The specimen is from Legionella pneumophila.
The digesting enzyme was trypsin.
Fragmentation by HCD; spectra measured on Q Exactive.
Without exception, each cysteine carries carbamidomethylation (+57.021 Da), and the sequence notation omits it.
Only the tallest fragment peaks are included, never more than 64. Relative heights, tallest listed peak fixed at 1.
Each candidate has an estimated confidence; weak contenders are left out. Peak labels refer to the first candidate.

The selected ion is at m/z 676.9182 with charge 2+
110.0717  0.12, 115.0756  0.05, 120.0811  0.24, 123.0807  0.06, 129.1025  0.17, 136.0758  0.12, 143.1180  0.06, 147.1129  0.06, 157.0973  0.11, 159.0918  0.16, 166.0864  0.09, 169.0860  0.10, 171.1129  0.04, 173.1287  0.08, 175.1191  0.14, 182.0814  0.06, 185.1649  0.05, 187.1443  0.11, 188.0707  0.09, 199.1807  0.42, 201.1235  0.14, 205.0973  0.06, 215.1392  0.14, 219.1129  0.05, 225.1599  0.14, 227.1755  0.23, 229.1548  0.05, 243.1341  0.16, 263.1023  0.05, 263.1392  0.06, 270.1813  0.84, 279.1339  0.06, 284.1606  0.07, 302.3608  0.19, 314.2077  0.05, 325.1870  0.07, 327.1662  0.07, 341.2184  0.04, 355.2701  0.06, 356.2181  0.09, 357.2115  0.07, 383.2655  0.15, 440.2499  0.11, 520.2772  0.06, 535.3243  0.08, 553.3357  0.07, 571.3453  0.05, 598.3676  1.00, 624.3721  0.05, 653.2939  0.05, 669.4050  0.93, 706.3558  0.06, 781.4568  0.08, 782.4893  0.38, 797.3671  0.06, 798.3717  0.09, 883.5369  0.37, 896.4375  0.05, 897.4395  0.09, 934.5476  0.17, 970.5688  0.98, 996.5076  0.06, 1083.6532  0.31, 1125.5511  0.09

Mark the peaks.
y1 +R = 175.1191; y6 = 598.3676; y7 +A = 669.4050; y8 +L = 782.4893; y9 +T = 883.5369; y10 +S = 970.5688; y11 +I = 1083.6532; b2 +GV = 157.0973; b3 +I = 270.1813; b4 +I = 383.2655; b6 +ST = 571.3453; b6-H2O = 553.3357; a2 = 129.1025; a4 = 355.2701; internal AV-CO = 143.1180; internal AV = 171.1129; internal IS-CO = 173.1287; internal TL-CO = 187.1443; internal II-CO = 199.1807; internal IS = 201.1235; internal TL = 215.1392; internal II = 227.1755; internal IIS = 314.2077; internal PGAV = 325.1870

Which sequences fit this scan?
GVIISTLAPGAVVR
Probability correct: 99%
Not ruled out: none found

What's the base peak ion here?
The m/z 598.3676 peak is y6, meaning the last 6 residues (PGAVVR), charge 1+.

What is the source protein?
DUF4785 family protein (JBJ86_05130, A0AAN5T055), residues 79 to 92 (not unique: other genes encoding it, 4).